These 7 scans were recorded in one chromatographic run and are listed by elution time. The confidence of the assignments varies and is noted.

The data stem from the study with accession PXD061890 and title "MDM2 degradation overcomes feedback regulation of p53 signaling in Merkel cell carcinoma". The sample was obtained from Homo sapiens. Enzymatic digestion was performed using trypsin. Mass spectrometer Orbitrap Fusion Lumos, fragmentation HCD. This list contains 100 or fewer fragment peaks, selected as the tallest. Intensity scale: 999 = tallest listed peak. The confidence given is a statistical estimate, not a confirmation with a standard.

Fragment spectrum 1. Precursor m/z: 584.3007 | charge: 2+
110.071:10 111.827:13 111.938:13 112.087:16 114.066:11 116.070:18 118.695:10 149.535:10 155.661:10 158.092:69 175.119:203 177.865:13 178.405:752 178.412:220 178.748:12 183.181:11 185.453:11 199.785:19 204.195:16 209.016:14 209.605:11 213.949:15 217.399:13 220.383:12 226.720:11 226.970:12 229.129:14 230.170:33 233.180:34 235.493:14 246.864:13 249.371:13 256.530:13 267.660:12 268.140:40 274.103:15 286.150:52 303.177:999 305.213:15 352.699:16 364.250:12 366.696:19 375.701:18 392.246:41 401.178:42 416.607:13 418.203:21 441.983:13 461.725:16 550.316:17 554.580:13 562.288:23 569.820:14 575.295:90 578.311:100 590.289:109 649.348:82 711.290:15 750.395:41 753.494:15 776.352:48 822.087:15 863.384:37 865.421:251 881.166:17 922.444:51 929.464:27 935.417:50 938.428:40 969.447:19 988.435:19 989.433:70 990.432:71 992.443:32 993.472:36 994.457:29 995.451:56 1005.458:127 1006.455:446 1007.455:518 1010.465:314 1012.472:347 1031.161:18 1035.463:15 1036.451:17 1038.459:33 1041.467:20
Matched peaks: 175.119 y1 +R | 303.177 y3 +GA | 418.203 y4 +D | 209.605 y4^2 | 590.289 y6 +AT | 776.352 y8 +GE | 392.246 b1 +[+304.2071]-S | 578.311 b3 +GE | 649.348 b4 +A | 750.395 b5 +T | 865.421 b6 +D | 922.444 b7 +G | 993.472 b8 +A | 158.092 y1-NH3 | 229.129 y2-NH3 | 286.150 y3-NH3 | 401.178 y4-NH3 | 364.250 a1 | 550.316 a3 | 575.295 p-H2O^2 | 274.103 internal TDG | 112.087 imm(R-NH3) | 305.213 tag ion
Rank 1: [+304.2071]-SGEATDGAR
Confidence in the match: secure, 99%
Calculated monoisotopic mass: 1166.5852 Da
Backbone bonds with an ion: 7 of 8
Protein: Chromogranin-A (CHGA, P10645)

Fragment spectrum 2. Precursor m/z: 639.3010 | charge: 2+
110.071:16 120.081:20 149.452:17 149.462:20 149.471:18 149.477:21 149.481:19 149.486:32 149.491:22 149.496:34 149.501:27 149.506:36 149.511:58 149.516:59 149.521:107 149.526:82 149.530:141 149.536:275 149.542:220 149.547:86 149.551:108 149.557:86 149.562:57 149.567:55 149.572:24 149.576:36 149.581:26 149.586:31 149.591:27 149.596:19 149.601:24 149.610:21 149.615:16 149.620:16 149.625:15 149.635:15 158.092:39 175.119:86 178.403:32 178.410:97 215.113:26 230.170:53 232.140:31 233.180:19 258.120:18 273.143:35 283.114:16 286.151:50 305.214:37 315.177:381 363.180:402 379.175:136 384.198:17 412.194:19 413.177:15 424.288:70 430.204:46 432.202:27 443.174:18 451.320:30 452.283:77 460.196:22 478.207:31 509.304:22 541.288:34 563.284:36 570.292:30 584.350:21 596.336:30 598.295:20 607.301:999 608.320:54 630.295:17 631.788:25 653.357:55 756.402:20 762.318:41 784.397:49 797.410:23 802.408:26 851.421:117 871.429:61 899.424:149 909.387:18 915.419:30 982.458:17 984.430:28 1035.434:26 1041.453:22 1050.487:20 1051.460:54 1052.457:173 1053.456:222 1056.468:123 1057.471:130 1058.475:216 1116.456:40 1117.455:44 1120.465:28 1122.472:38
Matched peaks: 175.119 y1 +R | 232.140 y2 +G | 379.175 y3 +M[+15.9949] | 452.283 b1 +[+304.2071]-F | 509.304 b2 +G | 596.336 b3 +S | 653.357 b4 +G | 784.397 b5 +M | 899.424 b6 +N[+0.9840] | 158.092 y1-NH3 | 215.113 y2-NH3 | 315.177 y3-CH4SO | 430.204 y4-CH4SO | 762.318 y8-CH4SO | 982.458 b7-CH4SO | 424.288 a1 | 756.402 a5 | 871.429 a6 | 607.301 p-CH4SO^2 | 630.295 p-H2O^2 | 120.081 imm(F) | 305.214 tag ion
Rank 1: [+304.2071]-FGSGMN[+0.9840]M[+15.9949]GR
Confidence in the match: uncertain, 45%
Competing matches: [+304.2071]-FGSGM[+15.9949]N[+0.9840]MGR, uncertain, 40%
Positional isomers that this scan does not fully resolve.
Protein: Heterogeneous nuclear ribonucleoprotein M (HNRNPM, P52272)

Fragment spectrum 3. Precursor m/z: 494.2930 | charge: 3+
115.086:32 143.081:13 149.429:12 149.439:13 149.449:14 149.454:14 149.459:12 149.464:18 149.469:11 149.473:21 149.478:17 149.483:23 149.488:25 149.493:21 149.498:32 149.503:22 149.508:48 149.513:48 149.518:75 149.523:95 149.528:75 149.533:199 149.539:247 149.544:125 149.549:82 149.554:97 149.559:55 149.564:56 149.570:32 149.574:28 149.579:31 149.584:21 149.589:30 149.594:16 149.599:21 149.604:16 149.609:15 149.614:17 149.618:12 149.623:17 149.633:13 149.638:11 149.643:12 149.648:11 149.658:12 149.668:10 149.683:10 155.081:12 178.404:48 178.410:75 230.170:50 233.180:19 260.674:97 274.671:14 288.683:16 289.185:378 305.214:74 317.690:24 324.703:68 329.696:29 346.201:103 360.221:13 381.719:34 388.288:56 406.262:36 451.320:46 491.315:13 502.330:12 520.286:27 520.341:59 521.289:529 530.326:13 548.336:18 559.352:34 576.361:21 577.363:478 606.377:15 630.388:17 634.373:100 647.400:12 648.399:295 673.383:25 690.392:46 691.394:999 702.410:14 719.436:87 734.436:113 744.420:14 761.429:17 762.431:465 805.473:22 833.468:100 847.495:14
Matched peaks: 451.320 y1 +K[+304.2071] | 520.341 y2 +S[-18.0106] | 260.674 y2^2 | 577.363 y3 +G | 289.185 y3^2 | 648.399 y4 +A | 324.703 y4^2 | 719.436 y5 +A | 360.221 y5^2 | 847.495 y7 +GA | 406.262 b1 +[+304.2071]-T | 521.289 b2 +D | 634.373 b3 +L | 691.394 b4 +G | 762.431 b5 +A | 833.468 b6 +A | 502.330 y2-H2O | 559.352 y3-H2O | 630.388 y4-H2O | 702.410 y5-NH3 | 673.383 b4-H2O | 744.420 b5-H2O | 606.377 a3 | 734.436 a5 | 805.473 a6 | 115.086 internal AA-CO | 143.081 internal AA | 305.214 tag ion
Rank 1: [+304.2071]-TDLGAAAGS[-18.0106]K[+304.2071]
Confidence in the match: probable, 90%
Calculated monoisotopic mass: 1479.8542 Da
Backbone bonds with an ion: 9 of 9
Protein: H/ACA ribonucleoprotein complex subunit 2 (NHP2, Q9NX24)

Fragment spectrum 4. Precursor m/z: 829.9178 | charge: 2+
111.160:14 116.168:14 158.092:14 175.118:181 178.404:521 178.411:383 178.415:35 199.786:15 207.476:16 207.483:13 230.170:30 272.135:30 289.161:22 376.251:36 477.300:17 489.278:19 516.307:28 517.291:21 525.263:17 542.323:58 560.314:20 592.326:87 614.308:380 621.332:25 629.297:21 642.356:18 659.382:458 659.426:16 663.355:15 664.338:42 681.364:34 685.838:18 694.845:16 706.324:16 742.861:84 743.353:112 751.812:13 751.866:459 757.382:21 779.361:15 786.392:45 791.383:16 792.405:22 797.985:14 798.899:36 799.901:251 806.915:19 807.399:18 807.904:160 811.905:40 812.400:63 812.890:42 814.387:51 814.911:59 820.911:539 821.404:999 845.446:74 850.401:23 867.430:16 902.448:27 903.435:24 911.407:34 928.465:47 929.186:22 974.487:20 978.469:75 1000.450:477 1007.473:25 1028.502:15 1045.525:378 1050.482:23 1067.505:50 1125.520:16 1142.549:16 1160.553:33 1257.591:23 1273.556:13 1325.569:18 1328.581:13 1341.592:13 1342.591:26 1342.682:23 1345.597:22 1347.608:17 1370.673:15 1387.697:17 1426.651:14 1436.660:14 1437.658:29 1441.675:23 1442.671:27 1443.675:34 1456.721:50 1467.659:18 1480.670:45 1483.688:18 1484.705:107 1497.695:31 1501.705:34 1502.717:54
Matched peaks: 175.118 y1 +R | 289.161 y2 +N | 489.278 y4 +SL | 560.314 y5 +A | 659.382 y6 +V | 845.446 y8 +AD | 974.487 y9 +E | 1045.525 y10 +A | 376.251 b1 +[+304.2071]-A | 477.300 b2 +T | 614.308 b3 +D[+21.9819] | 814.387 b5 +AE | 1000.450 b7 +AD | 1257.591 b10 +VAS | 1370.673 b11 +L | 1484.705 b12 +N | 158.092 y1-NH3 | 272.135 y2-NH3 | 642.356 y6-NH3 | 757.382 y7-NH3 | 1028.502 y10-NH3 | 786.392 a5 | 1342.682 a11 | 1456.721 a12 | 820.911 p-H2O^2 | 821.404 p-NH3^2
Rank 1: [+304.2071]-ATDAEADVASLNR with a sodium ion in place of a proton (+21.982 Da) (unlocalised)
Confidence in the match: probable, 90%

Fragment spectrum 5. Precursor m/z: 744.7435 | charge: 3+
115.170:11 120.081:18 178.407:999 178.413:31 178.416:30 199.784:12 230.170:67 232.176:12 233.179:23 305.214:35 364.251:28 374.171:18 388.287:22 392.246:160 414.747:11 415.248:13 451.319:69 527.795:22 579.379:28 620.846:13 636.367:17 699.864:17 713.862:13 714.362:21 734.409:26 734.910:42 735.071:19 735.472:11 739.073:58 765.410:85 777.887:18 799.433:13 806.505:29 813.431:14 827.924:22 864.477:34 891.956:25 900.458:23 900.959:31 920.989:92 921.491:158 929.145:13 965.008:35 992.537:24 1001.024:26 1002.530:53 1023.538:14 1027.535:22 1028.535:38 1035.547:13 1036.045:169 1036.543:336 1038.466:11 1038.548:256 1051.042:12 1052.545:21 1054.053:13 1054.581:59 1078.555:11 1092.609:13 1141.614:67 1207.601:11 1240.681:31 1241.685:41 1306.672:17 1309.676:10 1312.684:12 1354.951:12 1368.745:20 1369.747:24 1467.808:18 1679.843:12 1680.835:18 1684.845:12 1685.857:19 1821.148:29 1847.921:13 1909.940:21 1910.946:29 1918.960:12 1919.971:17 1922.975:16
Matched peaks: 451.319 y1 +K[+304.2071] | 579.379 y2 +Q | 735.472 y4 +GV | 806.505 y5 +A | 1054.581 y7 +PE[+21.9819] | 527.795 y7^2 | 1141.614 y8 +S | 1240.681 y9 +V | 620.846 y9^2 | 1368.745 y10 +Q | 1467.808 y11 +V | 734.409 y11^2 | 920.989 y14^2 +PFE | 392.246 b1 +[+304.2071]-S | 636.367 b3 +PF | 765.410 b4 +E | 864.477 b5 +V | 992.537 b6 +Q | 364.251 a1 | 739.073 p-NH3^3 | 374.171 internal PFE | 120.081 imm(F) | 305.214 tag ion | 734.910 y11^2 isotope | 921.491 y14^2 isotope | 1241.685 y9 isotope | 1369.747 y10 isotope
Rank 1: [+304.2071]-SPFEVQVSPEAGVQK[+304.2071] + a sodium ion in place of a proton (+21.982 Da) (site open)
Confidence in the match: probable, 90%
Protein: Filamin-C (FLNC, Q14315)

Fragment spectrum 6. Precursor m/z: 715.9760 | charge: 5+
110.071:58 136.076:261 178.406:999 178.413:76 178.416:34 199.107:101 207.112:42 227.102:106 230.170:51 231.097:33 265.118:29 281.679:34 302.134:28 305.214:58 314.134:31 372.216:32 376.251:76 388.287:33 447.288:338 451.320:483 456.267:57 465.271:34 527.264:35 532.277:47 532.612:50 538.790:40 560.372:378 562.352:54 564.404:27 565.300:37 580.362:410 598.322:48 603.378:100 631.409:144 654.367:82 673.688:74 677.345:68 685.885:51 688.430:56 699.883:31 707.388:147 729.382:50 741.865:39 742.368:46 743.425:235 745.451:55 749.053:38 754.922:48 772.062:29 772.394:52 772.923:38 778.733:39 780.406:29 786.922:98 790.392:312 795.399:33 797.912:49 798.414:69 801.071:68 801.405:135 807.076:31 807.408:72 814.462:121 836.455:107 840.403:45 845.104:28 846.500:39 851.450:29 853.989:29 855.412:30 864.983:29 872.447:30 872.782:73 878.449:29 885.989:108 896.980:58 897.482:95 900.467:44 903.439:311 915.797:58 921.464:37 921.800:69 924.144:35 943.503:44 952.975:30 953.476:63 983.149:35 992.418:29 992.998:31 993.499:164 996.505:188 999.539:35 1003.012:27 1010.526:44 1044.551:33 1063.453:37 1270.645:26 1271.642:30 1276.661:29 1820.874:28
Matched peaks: 451.320 y1 +K[+304.2071] | 580.362 y2 +E | 743.425 y3 +Y | 372.216 y3^2 | 814.462 y4 +A | 943.503 y5 +E | 1044.551 y6 +T | 741.865 y10^2 | 790.392 y11^2 +P | 903.439 y13^2 +PE | 952.975 y14^2 +V | 376.251 b1 +[+304.2071]-A | 447.288 b2 +A | 560.372 b3 +L | 631.409 b4 +A | 688.430 b5 +G | 745.451 b6 +G | 846.500 b7 +T | 786.922 b13^2 | 836.455 b14^2 +V | 885.989 b15^2 +V | 562.352 y2-H2O | 281.679 y2-H2O^2 | 993.499 y15-H2O^2 | 199.107 internal PE-CO | 227.102 internal PE | 231.097 internal TE | 302.134 internal TEA | 110.071 imm(H) | 136.076 imm(Y) | 305.214 tag ion | 742.368 y10^2 isotope | 953.476 y14^2 isotope
Rank 1: [+304.2071]-AALAGGTTM[+15.9949]IIDHVVPEPESSLTEAYEK[+304.2071] and a sodium ion in place of a proton (+21.982 Da), position not fixed by the fragments
Confidence in the match: probable, 90%
Protein: Dihydropyrimidinase-related protein 3 (DPYSL3, Q14195)

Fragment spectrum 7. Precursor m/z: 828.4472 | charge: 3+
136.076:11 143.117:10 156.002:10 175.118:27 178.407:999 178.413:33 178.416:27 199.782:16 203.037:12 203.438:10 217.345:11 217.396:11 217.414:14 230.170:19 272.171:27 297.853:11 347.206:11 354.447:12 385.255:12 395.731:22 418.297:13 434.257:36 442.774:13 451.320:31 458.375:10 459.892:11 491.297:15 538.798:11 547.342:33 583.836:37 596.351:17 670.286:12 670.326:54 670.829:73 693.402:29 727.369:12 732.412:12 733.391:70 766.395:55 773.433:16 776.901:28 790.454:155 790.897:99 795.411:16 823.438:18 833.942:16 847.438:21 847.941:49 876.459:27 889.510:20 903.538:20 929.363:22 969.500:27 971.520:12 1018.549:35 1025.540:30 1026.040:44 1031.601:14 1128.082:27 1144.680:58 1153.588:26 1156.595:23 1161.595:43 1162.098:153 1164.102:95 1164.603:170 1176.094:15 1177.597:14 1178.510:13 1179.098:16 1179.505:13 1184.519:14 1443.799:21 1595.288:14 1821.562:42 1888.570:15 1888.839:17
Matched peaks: 175.118 y1 +R | 272.171 y2 +P | 385.255 y3 +I | 596.351 y5 +PN | 693.402 y6 +P | 347.206 y6^2 | 395.731 y7^2 +P | 903.538 y8 +I | 1031.601 y9 +Q | 1144.680 y10 +L | 733.391 y13^2 +PSD[+21.9819] | 847.438 y15^2 +VE | 1025.540 y18^2 +IWG | 434.257 b1 +[+304.2071]-E | 547.342 b2 +I | 889.510 b5 +WGV | 1018.549 b6 +E | 773.433 y7-NH3 | 1026.040 y18^2 isotope
Rank 1: [+304.2071]-EIWGVEPSDLQIPPPNIPR with a sodium ion in place of a proton (+21.982 Da) (unlocalised)
Confidence in the match: probable, 90%
Protein: Glycogen phosphorylase, brain form (PYGB, P11216)